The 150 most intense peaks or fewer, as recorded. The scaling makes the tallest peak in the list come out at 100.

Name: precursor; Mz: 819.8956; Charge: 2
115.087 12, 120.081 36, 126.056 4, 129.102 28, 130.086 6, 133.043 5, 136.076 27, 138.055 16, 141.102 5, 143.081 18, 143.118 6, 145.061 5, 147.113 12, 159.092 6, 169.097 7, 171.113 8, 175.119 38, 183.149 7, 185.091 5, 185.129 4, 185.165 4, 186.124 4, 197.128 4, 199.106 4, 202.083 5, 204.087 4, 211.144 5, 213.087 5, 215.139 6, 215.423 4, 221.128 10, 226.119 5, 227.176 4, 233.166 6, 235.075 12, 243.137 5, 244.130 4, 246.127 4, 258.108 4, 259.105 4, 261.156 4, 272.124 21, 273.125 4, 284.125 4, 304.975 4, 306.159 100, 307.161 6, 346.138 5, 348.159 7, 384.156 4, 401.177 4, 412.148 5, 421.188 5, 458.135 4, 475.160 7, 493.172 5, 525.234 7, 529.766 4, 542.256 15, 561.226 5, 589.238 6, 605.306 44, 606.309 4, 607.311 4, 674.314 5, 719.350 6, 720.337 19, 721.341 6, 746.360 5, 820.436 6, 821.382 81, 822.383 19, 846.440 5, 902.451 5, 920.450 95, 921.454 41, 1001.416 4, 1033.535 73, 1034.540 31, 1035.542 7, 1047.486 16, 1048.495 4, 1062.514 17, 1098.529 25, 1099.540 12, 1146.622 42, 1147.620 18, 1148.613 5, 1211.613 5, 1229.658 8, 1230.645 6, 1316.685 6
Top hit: SGNSM[+15.9949]LLVTDPLGM[+31.9898]R
Probability: 80%
Competing matches: other [20%]
Neutral mass: 1637.777 Da
Peak labels:
y1	175.119
y5	605.306
y6	720.337
y8	920.450
y9	1033.535
y10	1146.622
b2	145.061
b3	259.105
b4	346.138
b5	493.172
b7	719.350
y8-H2O	902.451
y11-CH4SO	1229.658
y12-CH4SO	1316.685
b5-H2O	475.160
b6-CH4SO	542.256
b6-NH3	589.238
int SM[+15.9949]L	348.159
y5+i	606.309
y6+i	721.341
y8+i	921.454
y9+i	1034.540
y9+2i	1035.542
y10+i	1147.620

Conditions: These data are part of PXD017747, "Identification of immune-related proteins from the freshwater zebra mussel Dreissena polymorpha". Taxonomy: Dreissena polymorpha. Proteins were cut into peptides with trypsin. Instrument: Q Exactive HF.